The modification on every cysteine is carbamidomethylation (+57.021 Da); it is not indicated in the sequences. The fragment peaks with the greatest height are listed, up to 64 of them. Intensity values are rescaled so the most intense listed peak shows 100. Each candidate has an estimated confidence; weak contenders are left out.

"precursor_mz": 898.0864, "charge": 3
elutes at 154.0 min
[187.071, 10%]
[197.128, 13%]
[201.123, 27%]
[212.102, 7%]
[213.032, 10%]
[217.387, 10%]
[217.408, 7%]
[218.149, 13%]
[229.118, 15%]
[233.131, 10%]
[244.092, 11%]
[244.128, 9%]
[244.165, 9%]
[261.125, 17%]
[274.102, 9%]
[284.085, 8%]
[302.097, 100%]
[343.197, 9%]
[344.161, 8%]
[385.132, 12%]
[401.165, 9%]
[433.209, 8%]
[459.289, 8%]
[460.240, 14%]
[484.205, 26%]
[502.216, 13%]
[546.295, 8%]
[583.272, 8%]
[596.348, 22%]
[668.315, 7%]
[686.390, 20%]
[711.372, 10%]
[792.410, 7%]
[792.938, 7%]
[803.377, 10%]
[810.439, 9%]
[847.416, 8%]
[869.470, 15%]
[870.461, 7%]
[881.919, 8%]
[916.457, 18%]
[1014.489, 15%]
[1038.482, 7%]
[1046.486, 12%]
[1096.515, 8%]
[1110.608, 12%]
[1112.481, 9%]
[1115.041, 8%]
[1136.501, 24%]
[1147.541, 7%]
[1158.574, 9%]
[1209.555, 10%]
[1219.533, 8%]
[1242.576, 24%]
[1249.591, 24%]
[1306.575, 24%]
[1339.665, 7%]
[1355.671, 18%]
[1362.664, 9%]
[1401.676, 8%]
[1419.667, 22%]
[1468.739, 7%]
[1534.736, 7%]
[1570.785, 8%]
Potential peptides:
1. DGEVTVTNDGATILSM(ox)M(ox)DVDHQIAK [99%]
Formula: C110H182N30O44S2
Theoretical neutral mass: 2691.2368 Da
Bond coverage: 12 of 24
Species: Danio rerio
Precursor neutral mass: 2691.237 Da
Residues the ladder does not order: D1-E3, T7-I13, M16-D18, Q22-I23, A24-K25
Annotated peaks:
m/z 201.123: y2-NH3
m/z 218.149: y2
m/z 244.092: DGA internal
m/z 274.102: a3
m/z 284.085: b3-H2O
m/z 302.097: b3
m/z 343.197: GATI internal
m/z 401.165: b4
m/z 459.289: y4
m/z 484.205: b5-H2O
m/z 502.216: b5
m/z 583.272: b6-H2O
m/z 596.348: y5
m/z 711.372: y6
m/z 810.439: y7
m/z 1014.489: y19-CH4SO++
m/z 1046.486: y19++
m/z 1219.533: y10
m/z 1242.576: y11-CH4SO
m/z 1306.575: y11
m/z 1419.667: y12
m/z 1468.739: y13-CH4SO

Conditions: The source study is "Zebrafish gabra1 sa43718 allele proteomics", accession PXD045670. Sampled organism(s): Danio rerio. Recorded for this sample: material: whole brain homogenate. Digestion: trypsin. Mass spectrometer used: Q Exactive.